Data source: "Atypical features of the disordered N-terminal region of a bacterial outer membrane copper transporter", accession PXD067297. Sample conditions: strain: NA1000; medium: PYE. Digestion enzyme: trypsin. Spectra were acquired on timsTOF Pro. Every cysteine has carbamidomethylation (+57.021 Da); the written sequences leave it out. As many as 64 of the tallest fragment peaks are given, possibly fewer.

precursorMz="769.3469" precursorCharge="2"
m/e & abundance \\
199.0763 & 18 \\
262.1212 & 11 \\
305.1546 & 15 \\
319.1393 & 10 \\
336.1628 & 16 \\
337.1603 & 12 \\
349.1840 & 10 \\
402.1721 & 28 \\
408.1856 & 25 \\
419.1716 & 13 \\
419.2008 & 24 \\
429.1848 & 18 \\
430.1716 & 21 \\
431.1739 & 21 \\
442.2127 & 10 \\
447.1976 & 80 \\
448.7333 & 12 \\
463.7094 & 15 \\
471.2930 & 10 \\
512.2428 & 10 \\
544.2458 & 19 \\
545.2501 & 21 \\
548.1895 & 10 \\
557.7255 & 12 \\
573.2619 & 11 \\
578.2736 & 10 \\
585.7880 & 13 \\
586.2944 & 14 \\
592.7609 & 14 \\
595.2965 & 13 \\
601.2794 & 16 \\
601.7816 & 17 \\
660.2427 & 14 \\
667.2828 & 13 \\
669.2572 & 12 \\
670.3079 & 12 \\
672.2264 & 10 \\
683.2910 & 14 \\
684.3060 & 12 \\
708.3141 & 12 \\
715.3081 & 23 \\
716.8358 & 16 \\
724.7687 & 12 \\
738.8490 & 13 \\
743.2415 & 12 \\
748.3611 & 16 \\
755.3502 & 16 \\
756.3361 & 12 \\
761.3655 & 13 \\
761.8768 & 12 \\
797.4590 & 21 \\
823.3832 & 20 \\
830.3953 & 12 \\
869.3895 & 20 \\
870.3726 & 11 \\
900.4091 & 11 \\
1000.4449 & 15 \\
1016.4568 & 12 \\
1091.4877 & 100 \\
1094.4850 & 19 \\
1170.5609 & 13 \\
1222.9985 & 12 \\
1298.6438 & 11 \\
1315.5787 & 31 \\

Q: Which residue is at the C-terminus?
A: Glycine, written G.

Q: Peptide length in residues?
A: It has 17 residues.

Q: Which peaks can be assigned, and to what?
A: 262.1212: b3 | 319.1393: b4 | 408.1856: y5 | 419.2008: a5 | 429.1848: b5-18 | 430.1716: b5-17 | 447.1976: b5 | 544.2458: b6 | 601.2794: b7 | 715.3081: b8 | 823.3832: y9 | 869.3895: b10 | 1016.4568: b11 | 1091.4877: y12 | 1315.5787: b15

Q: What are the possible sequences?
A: GFGGQPGNGPFNAGGFG (98%)

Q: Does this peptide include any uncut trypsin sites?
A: Zero.

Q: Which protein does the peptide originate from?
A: DnaJ-class molecular chaperone (CCNA_02860, A0A0H3CBN0), residues 80 to 96.

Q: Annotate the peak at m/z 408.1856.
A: What appears at m/z 408.1856 is y5, namely the last 5 residues (AGGFG), charge 1+.

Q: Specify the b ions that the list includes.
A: b3, b4, b5, b6, b7, b8, b10, b11 and b15.